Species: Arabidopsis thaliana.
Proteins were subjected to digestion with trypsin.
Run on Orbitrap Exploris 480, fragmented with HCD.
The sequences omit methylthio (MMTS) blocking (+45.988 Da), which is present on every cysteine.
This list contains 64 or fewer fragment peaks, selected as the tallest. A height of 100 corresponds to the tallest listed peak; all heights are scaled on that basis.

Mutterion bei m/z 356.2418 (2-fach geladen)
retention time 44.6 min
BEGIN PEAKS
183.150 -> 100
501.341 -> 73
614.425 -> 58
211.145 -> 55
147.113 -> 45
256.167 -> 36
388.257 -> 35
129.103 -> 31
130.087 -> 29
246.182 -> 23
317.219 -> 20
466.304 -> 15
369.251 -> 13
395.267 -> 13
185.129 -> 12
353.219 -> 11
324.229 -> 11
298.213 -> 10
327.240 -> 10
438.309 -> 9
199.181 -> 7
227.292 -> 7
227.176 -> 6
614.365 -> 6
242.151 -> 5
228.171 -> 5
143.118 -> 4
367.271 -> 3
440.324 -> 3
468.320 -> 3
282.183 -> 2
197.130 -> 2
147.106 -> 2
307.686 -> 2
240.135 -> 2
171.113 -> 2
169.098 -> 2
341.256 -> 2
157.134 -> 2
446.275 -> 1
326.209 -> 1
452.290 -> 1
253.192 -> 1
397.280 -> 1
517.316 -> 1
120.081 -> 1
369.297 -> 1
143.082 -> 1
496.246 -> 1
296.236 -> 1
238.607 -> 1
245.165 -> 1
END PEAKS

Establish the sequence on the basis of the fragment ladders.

Precursor at m/z 356.2418 and 2+, hence neutral mass 710.469 Da.

From a start of water plus a proton (19.018), the y ions read from the C-terminal end:
y1 147.113: +128.095 = K
y2 246.182: +99.069 = V
y3 317.219: +71.037 = A
y4 388.257: +71.038 = A
y5 501.341: +113.084 = L/I
y6 614.425: +113.084 = L/I
Going from the last y ion to the whole peptide (MH+): 97.05 = P

b series, reading in from the N-terminus, initial value a proton (1.007):
b2 211.145: +210.138 = maybe L/I + P; order not shown
b3 324.229: +113.084 = L/I
b4 395.267: +71.038 = A
b5 466.304: +71.037 = A
Remainder from the last b ion to MH+ minus water: 227.16 = maybe K + V; order not shown

The matched sequence, PLIAAVK, has a theoretical mass of 710.469 Da. The steps do not tell L from I, so the letters chosen there are not shown by the ladders.

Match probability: 0.99
Peaks accounted for:
mz,ion
147.113,y1
246.182,y2
317.219,y3
388.257,y4
501.341,y5
614.425,y6
211.145,b2
324.229,b3
395.267,b4
466.304,b5
129.103,y1-H2O
130.087,y1-NH3
228.171,y2-H2O
183.150,a2
296.236,a3
367.271,a4
438.309,a5
143.082,internal AA
143.118,internal AV-CO
157.134,internal IA-CO
171.113,internal AV
185.129,internal IA
199.181,internal LI-CO
227.176,internal LI
242.151,internal AAV
256.167,internal IAA
298.213,internal LIA
369.251,internal LIAA